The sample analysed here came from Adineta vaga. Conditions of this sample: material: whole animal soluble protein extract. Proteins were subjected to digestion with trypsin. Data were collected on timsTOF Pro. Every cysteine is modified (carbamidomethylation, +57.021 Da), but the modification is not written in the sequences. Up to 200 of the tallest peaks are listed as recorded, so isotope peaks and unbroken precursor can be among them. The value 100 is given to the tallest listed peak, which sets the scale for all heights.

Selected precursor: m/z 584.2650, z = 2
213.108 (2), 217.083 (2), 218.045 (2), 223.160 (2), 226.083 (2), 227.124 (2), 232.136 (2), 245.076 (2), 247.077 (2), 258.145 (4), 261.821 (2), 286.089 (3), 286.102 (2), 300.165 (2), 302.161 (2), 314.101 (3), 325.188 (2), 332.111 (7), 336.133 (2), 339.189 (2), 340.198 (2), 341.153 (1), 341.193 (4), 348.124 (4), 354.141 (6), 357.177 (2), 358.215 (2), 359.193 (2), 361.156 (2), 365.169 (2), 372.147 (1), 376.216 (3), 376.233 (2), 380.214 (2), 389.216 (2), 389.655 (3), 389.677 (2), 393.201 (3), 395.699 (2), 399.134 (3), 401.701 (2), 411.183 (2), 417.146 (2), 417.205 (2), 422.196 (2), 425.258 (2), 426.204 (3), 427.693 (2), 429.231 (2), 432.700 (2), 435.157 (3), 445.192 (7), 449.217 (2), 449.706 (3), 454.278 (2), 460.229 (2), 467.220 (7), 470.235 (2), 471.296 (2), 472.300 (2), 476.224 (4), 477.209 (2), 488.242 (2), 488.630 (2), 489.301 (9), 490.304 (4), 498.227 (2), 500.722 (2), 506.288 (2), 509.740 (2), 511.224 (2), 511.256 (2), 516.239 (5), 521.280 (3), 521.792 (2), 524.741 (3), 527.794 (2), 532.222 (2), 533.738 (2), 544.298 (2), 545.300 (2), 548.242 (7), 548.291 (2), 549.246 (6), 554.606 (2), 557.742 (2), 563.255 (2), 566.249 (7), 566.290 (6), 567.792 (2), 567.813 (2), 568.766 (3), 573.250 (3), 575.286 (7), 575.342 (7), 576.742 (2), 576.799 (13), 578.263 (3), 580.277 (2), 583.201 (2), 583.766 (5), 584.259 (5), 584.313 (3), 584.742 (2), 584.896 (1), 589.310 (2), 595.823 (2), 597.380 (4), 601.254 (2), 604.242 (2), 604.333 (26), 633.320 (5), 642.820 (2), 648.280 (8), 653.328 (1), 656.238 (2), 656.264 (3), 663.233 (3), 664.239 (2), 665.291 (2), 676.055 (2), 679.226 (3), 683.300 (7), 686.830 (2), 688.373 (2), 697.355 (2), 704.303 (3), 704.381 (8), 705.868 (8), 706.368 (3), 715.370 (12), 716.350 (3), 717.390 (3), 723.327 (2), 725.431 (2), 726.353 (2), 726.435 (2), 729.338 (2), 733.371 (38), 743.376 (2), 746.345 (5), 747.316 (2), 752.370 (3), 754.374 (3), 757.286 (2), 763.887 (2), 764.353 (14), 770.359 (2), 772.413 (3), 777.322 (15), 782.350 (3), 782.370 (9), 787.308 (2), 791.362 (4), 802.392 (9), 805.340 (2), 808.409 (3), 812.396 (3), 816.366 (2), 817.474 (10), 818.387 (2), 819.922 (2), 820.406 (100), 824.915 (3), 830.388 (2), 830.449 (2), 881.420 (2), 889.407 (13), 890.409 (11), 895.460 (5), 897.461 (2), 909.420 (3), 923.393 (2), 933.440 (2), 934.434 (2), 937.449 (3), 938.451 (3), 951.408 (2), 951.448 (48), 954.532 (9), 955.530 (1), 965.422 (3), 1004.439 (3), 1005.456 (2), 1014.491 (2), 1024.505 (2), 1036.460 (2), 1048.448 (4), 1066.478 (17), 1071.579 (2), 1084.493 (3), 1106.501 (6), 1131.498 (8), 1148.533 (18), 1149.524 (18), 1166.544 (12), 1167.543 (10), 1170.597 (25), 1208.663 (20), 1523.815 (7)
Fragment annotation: 217.08 = b2, 245.08 = internal ED, 247.08 = internal DM, 314.10 = internal SED-18, 332.11 = internal SED, 348.12 = b3, 357.18 = internal DLQ, 358.22 = y3-18, 359.19 = y3-17, 376.22 = y3, 401.70 = y7-18^2, 417.15 = b4-18, 435.16 = b4, 445.19 = internal SEDL, 467.22 = y8-18^2, 471.30 = y4-18, 476.22 = y8^2, 489.30 = y4, 490.30 = y4 13C, 524.74 = y9-18^2, 533.74 = y9^2, 604.33 = y5, 679.23 = b6, 715.37 = y6-18, 716.35 = y6-17, 733.37 = y6, 802.39 = y7-18, 820.41 = y7, 933.44 = y8-18, 951.45 = y8, 1066.48 = y9
Best hit: TDMSEDLQTK
Estimated confidence: 99%
PTMs: none
Calculated mass: 1166.5125 Da
Error: +2.5 ppm
Share of listed intensity explained: 35%
Neutral mass: 1166.515 Da
Order not fixed by the main ion series: Q8-K10